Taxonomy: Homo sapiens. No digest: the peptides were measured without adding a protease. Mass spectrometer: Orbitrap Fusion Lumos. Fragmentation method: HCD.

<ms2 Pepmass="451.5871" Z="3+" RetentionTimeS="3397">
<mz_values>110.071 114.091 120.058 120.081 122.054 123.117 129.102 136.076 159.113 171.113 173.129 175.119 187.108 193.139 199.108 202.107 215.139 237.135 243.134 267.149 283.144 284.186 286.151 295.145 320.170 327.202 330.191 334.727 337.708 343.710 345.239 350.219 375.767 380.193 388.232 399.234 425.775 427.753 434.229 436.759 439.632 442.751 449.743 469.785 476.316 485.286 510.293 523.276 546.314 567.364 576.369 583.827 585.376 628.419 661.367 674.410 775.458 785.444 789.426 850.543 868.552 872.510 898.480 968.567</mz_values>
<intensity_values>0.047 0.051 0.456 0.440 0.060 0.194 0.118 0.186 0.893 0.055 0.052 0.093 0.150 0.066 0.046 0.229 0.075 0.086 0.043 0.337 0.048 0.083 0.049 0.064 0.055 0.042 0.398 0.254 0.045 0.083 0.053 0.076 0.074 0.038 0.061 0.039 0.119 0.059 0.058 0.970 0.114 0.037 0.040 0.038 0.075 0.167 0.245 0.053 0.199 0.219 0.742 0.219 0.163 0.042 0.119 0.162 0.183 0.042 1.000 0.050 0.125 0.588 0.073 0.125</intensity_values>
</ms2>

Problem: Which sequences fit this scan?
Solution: SVFFPTKGWKR
Match confidence: very high

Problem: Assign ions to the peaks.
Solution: [(175.12, "y1"), (546.31, "y4"), (674.41, "y5"), (337.71, "y5(2+)"), (775.46, "y6"), (388.23, "y6(2+)"), (872.51, "y7"), (436.76, "y7(2+)"), (510.29, "y8(2+)"), (583.83, "y9(2+)"), (187.11, "b2"), (427.75, "y7-18(2+)"), (789.43, "b7-18"), (159.11, "a2"), (171.11, "int PT-28"), (199.11, "int PT"), (267.15, "int FF-28"), (295.15, "int FF"), (327.20, "int PTK"), (120.08, "F immonium")]

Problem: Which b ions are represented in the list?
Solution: b2.

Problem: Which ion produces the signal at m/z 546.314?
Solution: You are looking at y4 at m/z 546.314, which corresponds to the last 4 residues (GWKR), charge 1+.